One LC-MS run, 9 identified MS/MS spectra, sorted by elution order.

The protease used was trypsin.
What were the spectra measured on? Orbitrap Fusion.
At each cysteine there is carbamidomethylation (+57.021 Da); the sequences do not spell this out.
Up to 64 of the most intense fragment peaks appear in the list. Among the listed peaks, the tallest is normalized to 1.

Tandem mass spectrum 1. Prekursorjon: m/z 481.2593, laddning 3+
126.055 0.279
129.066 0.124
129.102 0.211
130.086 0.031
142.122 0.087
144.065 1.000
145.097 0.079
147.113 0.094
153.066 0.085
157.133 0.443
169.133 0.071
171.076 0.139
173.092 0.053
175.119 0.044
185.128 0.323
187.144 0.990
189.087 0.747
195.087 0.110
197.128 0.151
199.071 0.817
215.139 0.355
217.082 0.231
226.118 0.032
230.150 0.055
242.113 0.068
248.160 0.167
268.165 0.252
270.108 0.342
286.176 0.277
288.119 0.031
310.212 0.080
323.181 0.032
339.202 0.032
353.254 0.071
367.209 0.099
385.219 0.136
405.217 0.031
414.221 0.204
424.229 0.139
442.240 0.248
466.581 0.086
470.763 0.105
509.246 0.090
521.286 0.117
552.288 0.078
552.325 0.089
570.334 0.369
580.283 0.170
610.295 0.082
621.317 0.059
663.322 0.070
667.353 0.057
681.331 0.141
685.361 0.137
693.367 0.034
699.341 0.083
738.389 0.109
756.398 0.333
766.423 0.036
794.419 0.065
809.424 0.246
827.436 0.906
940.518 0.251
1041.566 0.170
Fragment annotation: y1 +K 147.11; y2 +T 248.16; y3 +H 385.22; y4 +G 442.24; y5 +K 570.33; y6 +D 685.36; y7 +A 756.40; y8 +A 827.44; y8 2+ 414.22; y9 +I 940.52; y9 2+ 470.76; y10 +T 1041.57; y10 2+ 521.29; b2 +DT 217.08; b3 +A 288.12; y1-H2O 129.10; y1-NH3 130.09; y2-H2O 230.15; y3-H2O 367.21; y4-H2O 424.23; y5-H2O 552.33; y6-H2O 667.35; y7-H2O 738.39; y8-H2O 809.42; y8-H2O 2+ 405.22; b2-H2O 199.07; b3-H2O 270.11; a2 189.09; int(TA-CO) 145.10; int(AL-CO) 157.13; int(TA) 173.09; int(AL) 185.13; int(LT-CO) 187.14; int(GH) 195.09; int(LT-H2O) 197.13; int(LT) 215.14; int(TAL-H2O) 268.17; int(TAL) 286.18; int(KGH) 323.18
Ranking:
1) DTALTIAADKGHTK - 99%
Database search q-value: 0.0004

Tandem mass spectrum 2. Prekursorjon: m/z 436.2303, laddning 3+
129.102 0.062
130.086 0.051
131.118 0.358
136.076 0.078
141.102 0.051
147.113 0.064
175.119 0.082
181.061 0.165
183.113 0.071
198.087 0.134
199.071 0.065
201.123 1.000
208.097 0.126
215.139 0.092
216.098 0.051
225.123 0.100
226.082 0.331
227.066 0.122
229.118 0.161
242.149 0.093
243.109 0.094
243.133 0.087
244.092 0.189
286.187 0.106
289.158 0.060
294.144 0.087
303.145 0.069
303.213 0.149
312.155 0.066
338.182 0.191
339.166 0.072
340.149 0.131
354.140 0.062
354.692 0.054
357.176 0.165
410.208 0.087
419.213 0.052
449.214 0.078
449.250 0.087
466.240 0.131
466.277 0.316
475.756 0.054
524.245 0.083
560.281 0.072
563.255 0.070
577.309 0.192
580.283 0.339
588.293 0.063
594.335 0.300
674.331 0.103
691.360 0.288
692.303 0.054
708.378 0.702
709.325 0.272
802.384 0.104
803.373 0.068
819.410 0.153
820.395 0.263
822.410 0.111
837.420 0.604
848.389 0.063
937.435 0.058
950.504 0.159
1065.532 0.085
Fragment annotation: y1 +K 147.11; y2 +R 303.21; y3 +Y 466.28; y4 +Q 594.34; y5 +N 708.38; y5 2+ 354.69; y6 +E 837.42; y6 2+ 419.21; y7 +L 950.50; y7 2+ 475.76; y8 +D 1065.53; b2 +LQ 242.15; b3 +D 357.18; y1-H2O 129.10; y1-NH3 130.09; y2-NH3 286.19; y3-NH3 449.25; y4-NH3 577.31; y4-NH3 2+ 289.16; y6-H2O 819.41; y6-NH3 820.40; y6-H2O 2+ 410.21; y9-H2O 2+ 588.29; b2-NH3 225.12; b3-H2O 339.17; b3-NH3 340.15; int(DL-CO) 201.12; int(LE-CO) 215.14; int(QD-CO) 216.10; int(DL) 229.12; int(NQ) 243.11; int(LE) 243.13; int(QD) 244.09; imm. Y 136.08
Ranking:
1) LQDLENQYRK - 99%
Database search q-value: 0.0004 | Source protein: Kinesin-like protein KIF1C (KIF1C, O43896) | Protein positions: 647-656 | Organism: Homo sapiens

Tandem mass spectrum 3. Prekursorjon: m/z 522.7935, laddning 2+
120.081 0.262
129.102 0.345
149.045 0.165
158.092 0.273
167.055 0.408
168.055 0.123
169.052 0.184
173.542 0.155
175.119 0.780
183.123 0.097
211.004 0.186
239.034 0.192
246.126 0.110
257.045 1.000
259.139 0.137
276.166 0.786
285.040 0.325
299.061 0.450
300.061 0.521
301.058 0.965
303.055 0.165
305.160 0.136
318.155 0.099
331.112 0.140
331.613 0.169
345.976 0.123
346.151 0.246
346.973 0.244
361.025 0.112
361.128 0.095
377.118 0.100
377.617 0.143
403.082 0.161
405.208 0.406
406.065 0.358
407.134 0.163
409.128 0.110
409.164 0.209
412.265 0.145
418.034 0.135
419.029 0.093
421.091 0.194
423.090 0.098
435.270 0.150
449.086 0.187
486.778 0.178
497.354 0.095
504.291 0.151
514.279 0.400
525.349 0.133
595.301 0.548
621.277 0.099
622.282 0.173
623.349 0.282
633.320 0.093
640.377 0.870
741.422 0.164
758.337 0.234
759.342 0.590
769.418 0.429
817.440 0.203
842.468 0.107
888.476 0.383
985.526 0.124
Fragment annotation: y1 +R 175.12; y2 +T 276.17; y3 +E 405.21; y5 +LD 633.32; y7 +AL 817.44; y8 +A 888.48; b4 412.27; b5 +L 525.35; b6 +D 640.38; b7 +E 769.42; y1-NH3 158.09; y2-NH3 259.14; b6-NH3 623.35; a5 497.35; a7 741.42; p-NH3 2+ 514.28
Ranking:
1) RAALLDETR - 99%
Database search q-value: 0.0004

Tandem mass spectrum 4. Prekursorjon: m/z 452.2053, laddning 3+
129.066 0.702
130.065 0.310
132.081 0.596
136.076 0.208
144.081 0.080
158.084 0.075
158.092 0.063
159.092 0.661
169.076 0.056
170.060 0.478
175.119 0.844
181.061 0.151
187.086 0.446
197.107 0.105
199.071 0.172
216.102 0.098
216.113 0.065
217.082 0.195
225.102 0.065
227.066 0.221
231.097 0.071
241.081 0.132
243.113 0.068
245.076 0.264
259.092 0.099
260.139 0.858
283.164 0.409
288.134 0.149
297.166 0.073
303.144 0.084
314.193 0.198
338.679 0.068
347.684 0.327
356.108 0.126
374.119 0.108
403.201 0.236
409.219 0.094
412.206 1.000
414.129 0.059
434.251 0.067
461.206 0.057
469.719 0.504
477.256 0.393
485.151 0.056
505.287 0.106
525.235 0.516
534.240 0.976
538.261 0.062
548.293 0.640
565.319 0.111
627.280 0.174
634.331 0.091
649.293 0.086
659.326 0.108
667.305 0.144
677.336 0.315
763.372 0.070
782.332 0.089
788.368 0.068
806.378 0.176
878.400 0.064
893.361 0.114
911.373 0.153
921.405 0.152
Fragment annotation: y1 +R 175.12; y4 +AYR 565.32; y4 2+ 283.16; y5 2+ +E 347.68; y6 2+ +E 412.21; y7 2+ +D 469.72; y8 2+ +E 534.24; y9 2+ +W 627.28; b2 +TW 288.13; y1-NH3 158.09; y2-NH3 314.19; y3-NH3 477.26; y4-NH3 548.29; y5-NH3 677.34; y5-H2O 2+ 338.68; y6-NH3 806.38; y6-H2O 2+ 403.20; y7-NH3 921.41; y7-NH3 2+ 461.21; y8-H2O 2+ 525.24; a2 260.14; int(ED-CO) 217.08; int(ED-H2O) 227.07; int(EE-CO) 231.10; int(EE-H2O) 241.08; int(ED) 245.08; int(EE) 259.09; int(EDE-H2O) 356.11; int(EDE) 374.12; imm. Y 136.08; imm. W 159.09
Ranking:
1) TWEDEEAYRR - 99%
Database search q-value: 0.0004

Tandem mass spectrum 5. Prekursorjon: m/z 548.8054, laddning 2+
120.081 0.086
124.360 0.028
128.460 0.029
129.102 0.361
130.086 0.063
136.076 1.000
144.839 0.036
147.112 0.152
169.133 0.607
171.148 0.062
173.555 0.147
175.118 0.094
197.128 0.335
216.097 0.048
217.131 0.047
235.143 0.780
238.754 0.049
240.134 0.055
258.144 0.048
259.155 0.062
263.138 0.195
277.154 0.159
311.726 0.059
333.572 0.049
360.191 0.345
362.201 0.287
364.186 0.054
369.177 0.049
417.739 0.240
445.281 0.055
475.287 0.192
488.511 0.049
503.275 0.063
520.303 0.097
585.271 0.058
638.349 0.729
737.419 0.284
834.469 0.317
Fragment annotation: y1 +K 147.11; y3 +SQ 362.20; y4 +L 475.29; y5 +Y 638.35; y6 +V 737.42; y7 +P 834.47; y7 2+ 417.74; b2 +YV 263.14; b3 +P 360.19; y1-H2O 129.10; y1-NH3 130.09; y2-NH3 258.14; a2 235.14; int(VP-CO) 169.13; int(VP) 197.13; int(SQ) 216.10; int(YL) 277.15; int(YLS) 364.19; imm. Y 136.08
Ranking:
1) YVPVYLSQK - 99%
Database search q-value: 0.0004

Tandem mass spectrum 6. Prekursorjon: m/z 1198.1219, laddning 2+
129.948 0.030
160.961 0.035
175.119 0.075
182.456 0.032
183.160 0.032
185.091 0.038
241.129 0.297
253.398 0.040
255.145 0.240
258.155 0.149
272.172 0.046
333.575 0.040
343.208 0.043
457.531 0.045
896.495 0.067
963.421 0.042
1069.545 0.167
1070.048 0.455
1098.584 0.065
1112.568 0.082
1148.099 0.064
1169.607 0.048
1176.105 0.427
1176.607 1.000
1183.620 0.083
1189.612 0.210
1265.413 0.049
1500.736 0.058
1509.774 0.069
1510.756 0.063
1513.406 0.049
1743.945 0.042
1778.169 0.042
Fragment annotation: y1 +R 175.12; y2 +P 272.17; y3 +A 343.21; y10 896.50; y12 +TT 1098.58; y13 +A 1169.61; y16 +PEN 1509.77; y22 2+ 1069.55; b2 +TR 258.16; b10 1112.57; y2-NH3 255.15; b2-NH3 241.13; p-NH3 2+ 1189.61
Ranking:
1) TRPPSLFSPENATTPTAAAAAAPR - 90%
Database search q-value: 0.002

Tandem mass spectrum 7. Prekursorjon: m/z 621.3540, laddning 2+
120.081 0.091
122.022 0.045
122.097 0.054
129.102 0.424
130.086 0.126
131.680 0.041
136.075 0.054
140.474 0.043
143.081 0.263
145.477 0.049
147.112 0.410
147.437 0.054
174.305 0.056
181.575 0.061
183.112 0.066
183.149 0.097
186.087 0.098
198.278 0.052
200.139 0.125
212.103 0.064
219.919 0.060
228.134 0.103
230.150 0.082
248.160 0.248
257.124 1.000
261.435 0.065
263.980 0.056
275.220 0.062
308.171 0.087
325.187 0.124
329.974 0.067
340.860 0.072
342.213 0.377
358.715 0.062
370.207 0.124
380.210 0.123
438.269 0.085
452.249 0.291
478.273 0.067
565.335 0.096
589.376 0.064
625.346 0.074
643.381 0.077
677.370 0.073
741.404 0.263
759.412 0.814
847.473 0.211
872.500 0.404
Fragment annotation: y1 +K 147.11; y2 +T 248.16; y4 +GF 452.25; y5 +L 565.34; y7 +HG 759.41; y7 2+ 380.21; y8 +L 872.50; b2 +AA 143.08; b3 +N 257.12; b4 +I 370.21; b7 +LHG 677.37; b9 +LG 847.47; y1-H2O 129.10; y1-NH3 130.09; y2-H2O 230.15; y7-H2O 741.40; a4 342.21; int(AN) 186.09; int(NI-CO) 200.14; int(NI) 228.13; int(LHG) 308.17; int(NILH) 478.27; imm. F 120.08
Ranking:
1) AANILHGLGFTK - 99%
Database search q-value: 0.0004

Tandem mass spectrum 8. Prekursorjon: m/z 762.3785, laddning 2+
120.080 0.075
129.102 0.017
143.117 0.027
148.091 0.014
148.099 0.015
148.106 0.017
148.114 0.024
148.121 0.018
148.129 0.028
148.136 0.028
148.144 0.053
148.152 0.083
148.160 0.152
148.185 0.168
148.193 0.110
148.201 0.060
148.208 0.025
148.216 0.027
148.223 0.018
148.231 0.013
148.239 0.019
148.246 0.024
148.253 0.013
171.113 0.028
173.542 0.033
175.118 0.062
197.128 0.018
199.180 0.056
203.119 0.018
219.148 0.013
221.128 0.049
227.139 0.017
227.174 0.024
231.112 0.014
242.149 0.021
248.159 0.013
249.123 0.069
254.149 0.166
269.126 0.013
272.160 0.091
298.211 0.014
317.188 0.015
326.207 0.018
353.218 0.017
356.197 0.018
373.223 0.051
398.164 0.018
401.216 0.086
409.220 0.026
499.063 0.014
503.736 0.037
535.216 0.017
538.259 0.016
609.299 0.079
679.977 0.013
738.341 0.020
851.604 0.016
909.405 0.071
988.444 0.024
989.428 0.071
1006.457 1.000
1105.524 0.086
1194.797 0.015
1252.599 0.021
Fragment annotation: y1 +R 175.12; y3 +FS 409.22; y4 +E 538.26; y5 +A 609.30; y6 +E 738.34; y8 +GN 909.41; y9 +P 1006.46; y9 2+ 503.74; y10 +V 1105.52; y11 +F 1252.60; b2 +GL 171.11; b3 +T 272.16; y9-H2O 988.44; y9-NH3 989.43; b3-H2O 254.15; b4-H2O 401.22; a2 143.12; int(VP) 197.13; int(TF-CO) 221.13; int(TF-H2O) 231.11; int(TF) 249.12; int(PGN) 269.13; int(PGNE) 398.16; imm. F 120.08
Ranking:
1) GLTFVPGNEAEFSR - 99%
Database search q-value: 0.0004

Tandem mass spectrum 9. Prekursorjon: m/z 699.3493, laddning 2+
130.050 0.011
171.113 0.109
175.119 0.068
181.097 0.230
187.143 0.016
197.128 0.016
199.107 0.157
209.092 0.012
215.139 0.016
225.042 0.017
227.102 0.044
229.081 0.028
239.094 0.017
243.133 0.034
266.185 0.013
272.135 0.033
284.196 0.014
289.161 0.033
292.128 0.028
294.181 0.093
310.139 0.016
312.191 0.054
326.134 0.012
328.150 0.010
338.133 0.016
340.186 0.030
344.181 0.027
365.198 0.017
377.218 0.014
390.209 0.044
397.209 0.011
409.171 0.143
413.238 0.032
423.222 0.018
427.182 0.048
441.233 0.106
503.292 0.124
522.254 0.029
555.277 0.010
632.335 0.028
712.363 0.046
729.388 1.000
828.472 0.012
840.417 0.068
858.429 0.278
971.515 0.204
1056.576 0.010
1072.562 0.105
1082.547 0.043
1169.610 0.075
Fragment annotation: y1 +R 175.12; y2 +N 289.16; y3 +T 390.21; y4 +L 503.29; y5 +E 632.34; y6 +P 729.39; y6 2+ 365.20; y7 +E 858.43; y8 +L 971.52; y9 +T 1072.56; y10 +P 1169.61; b2 +[Acetyl]-GE 229.08; b3 +P 326.13; b4 +T 427.18; y2-NH3 272.14; y6-NH3 712.36; y7-H2O 840.42; b4-H2O 409.17; b5-H2O 522.25; int(PT-CO) 171.11; int(PT-H2O) 181.10; int(TL-CO) 187.14; int(TL-H2O) 197.13; int(PT) 199.11; int(EP-H2O) 209.09; int(TL) 215.14; int(EP) 227.10; int(LE) 243.13; int(PTL-H2O) 294.18; int(EPT-H2O) 310.14; int(PTL) 312.19; int(EPT) 328.15; int(LEP) 340.19; int(TLE) 344.18; int(EPTL) 441.23; int(PELTN) 555.28
Ranking:
1) [Acetyl]-GEPTLEPELTNR - 99%
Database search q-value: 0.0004